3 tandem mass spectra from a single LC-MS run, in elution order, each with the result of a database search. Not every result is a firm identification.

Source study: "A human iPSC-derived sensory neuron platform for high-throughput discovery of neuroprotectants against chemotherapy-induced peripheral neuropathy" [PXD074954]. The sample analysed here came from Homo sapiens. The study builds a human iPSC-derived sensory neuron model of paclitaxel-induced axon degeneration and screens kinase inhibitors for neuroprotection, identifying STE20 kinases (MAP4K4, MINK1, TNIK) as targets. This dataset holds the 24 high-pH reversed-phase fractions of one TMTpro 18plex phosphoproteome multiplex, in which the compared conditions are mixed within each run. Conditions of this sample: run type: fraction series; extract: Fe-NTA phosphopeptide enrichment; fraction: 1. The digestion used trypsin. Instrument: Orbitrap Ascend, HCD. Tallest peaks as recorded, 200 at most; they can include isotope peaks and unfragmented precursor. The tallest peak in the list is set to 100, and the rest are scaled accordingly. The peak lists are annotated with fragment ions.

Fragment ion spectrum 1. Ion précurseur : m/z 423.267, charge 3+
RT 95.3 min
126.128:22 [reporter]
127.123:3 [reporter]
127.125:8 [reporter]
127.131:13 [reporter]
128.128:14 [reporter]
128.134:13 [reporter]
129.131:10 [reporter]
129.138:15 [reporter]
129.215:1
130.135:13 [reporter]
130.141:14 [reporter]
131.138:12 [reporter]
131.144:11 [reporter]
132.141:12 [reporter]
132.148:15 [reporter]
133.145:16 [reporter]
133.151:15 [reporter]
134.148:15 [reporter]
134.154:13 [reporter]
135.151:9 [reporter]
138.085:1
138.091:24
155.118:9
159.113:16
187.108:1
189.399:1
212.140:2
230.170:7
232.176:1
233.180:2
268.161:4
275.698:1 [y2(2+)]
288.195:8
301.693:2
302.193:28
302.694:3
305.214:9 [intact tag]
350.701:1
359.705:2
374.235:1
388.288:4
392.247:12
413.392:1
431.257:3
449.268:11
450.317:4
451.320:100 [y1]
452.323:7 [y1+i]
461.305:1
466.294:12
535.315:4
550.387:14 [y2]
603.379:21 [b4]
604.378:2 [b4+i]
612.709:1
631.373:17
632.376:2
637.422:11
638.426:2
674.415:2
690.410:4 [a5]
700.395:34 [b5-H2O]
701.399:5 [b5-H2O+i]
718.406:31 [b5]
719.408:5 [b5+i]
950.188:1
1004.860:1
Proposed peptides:
  (tmtpro)-GAGLDVK(tmtpro) (35%)

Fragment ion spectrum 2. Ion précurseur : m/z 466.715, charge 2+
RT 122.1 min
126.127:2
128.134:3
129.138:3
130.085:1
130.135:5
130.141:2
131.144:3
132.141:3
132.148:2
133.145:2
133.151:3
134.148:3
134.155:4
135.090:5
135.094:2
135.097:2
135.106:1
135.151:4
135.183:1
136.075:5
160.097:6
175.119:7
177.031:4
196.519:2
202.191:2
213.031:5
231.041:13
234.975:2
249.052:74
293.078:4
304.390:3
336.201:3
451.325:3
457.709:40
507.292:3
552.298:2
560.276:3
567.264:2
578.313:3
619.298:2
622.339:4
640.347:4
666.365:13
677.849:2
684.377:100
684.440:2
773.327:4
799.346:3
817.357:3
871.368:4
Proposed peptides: none found

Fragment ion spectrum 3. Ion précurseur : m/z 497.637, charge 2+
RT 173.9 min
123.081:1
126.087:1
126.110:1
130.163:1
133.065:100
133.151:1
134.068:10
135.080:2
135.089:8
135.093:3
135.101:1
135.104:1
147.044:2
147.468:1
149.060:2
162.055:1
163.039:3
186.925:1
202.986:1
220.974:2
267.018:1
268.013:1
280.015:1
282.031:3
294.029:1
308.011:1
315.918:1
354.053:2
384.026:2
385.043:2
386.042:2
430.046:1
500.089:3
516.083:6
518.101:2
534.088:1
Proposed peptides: none found